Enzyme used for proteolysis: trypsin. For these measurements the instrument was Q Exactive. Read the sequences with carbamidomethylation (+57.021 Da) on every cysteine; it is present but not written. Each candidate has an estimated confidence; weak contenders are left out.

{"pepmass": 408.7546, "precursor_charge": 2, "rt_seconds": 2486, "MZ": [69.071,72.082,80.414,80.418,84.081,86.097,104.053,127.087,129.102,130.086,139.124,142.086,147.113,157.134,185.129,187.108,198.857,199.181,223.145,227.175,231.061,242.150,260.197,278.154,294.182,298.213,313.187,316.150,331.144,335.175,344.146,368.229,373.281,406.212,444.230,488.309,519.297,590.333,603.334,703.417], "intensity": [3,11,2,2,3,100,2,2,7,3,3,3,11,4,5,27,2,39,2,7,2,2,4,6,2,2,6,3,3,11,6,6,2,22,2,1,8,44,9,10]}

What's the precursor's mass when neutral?
Result 815.495 Da; calc: (m/z − 1.00728) × 2.

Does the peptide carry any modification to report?
Modifications to report: none.

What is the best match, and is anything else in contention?
IIAIAGMK (very high, 99%)

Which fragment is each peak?
84.081 -> imm. K-NH3 | 86.097 -> imm. L/I | 104.053 -> imm. M | 129.102 -> y1-H2O | 130.086 -> y1-NH3 | 147.113 -> y1 | 157.134 -> int(IA-CO) | 185.129 -> int(IA) | 199.181 -> a2 | 227.175 -> b2 | 242.150 -> int(IAG) | 278.154 -> y2 | 298.213 -> b3 | 313.187 -> int(AIAG) | 335.175 -> y3 | 406.212 -> y4 | 519.297 -> y5 | 590.333 -> y6 | 703.417 -> y7

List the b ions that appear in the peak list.
b2 and b3.

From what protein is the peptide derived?
1-acyl-sn-glycerol-3-phosphate acyltransferase (FUT82_00990, A0A0B7GYV1, Treponema phagedenis), residues 110 to 117.

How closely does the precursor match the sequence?
From the calculated m/z, 408.7542, an error of +0.9 ppm follows.